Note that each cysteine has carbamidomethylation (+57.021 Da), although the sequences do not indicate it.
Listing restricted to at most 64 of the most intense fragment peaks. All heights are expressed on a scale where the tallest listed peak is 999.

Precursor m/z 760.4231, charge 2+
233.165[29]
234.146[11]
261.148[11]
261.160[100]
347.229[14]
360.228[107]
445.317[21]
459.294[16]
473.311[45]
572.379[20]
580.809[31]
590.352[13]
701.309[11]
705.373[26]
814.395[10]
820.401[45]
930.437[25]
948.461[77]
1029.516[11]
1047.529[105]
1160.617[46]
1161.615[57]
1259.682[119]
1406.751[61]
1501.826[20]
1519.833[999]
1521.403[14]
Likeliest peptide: IFVIVQDDKDLSK
Estimated probability: 99%
PTMs: none; Chemical formula: C69H114N16O22; Monoisotopic mass: 1518.8294 Da; Error: +1.5 ppm; Intensity explained: 96%; Cleavages seen: 10 of 12; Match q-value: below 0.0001; Protein: Transcription termination/antitermination protein NusA (nusA, B2UQQ4); Residues: 309-321
Ions assigned:
233.165[29] a2+
234.146[11] y2+
261.148[11] unknown
261.160[100] b2+
347.229[14] y3+
360.228[107] b3+
445.317[21] a4+
459.294[16] int(FVIV)
473.311[45] b4+
572.379[20] b5+
580.809[31] y10++
590.352[13] y5+
701.309[11] unknown
705.373[26] y6+
814.395[10] unknown
820.401[45] y7+
930.437[25] unknown
948.461[77] y8+
1029.516[11] y9-H2O+
1047.529[105] y9+
1160.617[46] y10+
1161.615[57] y10+ isotope
1259.682[119] y11+
1406.751[61] y12+
1501.826[20] unknown
1519.833[999] precursor+
1521.403[14] unknown

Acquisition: Species: Akkermansia muciniphila ATCC BAA-835. Conditions of this sample: strain: ATCC BAA-835; treatment: monoculture; medium: BHI base medium; material: cell pellet; time: 24 h. Digested with trypsin. The data come from timsTOF Pro.